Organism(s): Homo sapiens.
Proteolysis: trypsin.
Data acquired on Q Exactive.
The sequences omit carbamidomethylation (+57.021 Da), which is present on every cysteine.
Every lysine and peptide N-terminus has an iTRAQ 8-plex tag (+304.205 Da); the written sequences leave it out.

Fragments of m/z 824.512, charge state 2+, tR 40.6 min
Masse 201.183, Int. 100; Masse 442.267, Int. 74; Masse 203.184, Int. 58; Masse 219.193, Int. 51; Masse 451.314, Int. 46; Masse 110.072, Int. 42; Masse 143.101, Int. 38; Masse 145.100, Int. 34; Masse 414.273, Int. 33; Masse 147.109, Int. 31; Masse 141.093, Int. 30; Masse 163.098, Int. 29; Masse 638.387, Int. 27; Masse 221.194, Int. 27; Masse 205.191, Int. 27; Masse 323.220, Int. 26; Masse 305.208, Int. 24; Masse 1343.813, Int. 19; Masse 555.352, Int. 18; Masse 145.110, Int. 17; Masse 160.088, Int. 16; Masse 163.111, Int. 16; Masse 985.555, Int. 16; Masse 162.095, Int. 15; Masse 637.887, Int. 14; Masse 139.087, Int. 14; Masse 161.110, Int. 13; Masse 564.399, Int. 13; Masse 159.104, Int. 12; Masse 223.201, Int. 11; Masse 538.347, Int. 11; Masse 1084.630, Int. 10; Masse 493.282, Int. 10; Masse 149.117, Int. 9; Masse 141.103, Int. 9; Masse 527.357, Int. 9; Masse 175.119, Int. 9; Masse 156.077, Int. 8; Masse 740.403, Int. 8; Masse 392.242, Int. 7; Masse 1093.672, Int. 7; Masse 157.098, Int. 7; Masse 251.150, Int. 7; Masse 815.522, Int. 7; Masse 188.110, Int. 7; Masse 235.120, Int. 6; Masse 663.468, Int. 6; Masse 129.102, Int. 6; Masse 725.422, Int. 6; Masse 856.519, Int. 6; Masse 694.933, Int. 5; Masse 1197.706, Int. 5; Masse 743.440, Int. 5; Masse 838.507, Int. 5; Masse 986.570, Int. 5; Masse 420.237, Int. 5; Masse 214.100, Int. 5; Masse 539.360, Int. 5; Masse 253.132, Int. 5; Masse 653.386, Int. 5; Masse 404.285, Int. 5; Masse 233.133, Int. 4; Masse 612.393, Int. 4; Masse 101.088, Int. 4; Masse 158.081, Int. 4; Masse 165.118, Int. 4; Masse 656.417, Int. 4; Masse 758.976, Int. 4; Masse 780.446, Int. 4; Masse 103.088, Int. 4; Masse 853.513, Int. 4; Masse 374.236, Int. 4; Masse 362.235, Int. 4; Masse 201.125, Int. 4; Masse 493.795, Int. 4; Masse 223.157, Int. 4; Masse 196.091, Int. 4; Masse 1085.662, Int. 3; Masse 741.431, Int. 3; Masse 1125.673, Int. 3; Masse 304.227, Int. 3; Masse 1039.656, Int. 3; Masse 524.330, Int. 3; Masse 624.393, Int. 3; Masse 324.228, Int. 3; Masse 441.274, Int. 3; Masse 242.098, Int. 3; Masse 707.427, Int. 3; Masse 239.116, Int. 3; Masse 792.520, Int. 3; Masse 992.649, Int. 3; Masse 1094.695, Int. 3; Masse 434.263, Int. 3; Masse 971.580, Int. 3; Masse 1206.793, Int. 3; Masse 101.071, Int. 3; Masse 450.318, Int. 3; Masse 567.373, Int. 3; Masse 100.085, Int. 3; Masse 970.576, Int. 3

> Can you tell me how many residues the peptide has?
9 residues long.

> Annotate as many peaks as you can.
y1 +K = 451.314, y2 +I = 564.399, y3 +V = 663.468, y4 +E = 792.520, y7 +TSL = 1093.672, b1 +H = 442.267, b2 +I = 555.352, b4 +TS = 743.440, b5 +L = 856.519, b6 +E = 985.555, b6++ = 493.282, b7 +V = 1084.630, b8 +I = 1197.706, b3-H2O = 638.387, b4-H2O = 725.422, b5-H2O = 838.507, a1 = 414.273, a2 = 527.357, precursor-H2O++ = 815.522, imm. H = 110.072, cleaved tag = 305.208

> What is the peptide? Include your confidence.
1. HITSLEVIK	99%

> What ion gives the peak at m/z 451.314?
What appears at m/z 451.314 is y1, namely the last residue (K), charge 1+.

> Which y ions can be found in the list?
y1, y2, y3, y4 and y7.

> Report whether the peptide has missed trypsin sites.
It has none.

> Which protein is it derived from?
Platelet factor 4 variant (PF4V1, P10720), residues 57 to 65 (shared; other genes: 1).